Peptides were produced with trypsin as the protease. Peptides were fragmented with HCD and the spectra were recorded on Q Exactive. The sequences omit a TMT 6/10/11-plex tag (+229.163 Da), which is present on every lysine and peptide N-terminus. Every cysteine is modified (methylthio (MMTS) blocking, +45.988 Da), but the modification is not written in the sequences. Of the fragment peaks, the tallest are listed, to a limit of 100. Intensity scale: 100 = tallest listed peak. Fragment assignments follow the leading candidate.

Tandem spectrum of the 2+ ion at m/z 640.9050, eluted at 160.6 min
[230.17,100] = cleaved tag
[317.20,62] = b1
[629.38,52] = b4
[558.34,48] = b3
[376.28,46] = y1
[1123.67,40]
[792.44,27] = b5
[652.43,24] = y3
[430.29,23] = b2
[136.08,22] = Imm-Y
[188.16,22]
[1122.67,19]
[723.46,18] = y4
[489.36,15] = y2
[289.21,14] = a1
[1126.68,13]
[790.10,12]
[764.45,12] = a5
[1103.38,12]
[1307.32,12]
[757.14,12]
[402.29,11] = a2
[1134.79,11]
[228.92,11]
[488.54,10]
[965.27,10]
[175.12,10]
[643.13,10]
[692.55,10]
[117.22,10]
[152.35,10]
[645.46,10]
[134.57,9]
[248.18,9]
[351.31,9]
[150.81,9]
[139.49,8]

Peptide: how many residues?
7 residues in total.

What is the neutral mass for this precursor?
Take the m/z, subtract 1.00728, multiply what remains by 2, and you get 1279.795 Da.

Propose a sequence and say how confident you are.
* SLQAYLK | very strong, 99%

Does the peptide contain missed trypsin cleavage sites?
No site was missed.

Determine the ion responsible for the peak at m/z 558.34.
The m/z 558.34 peak is b3, meaning the first 3 residues (SLQ), charge 1+.

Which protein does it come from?
Enoyl-CoA delta isomerase 1, mitochondrial (ECI1, G1U0Y6), residues 230 to 236.

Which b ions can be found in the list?
b1, b2, b3, b4 and b5.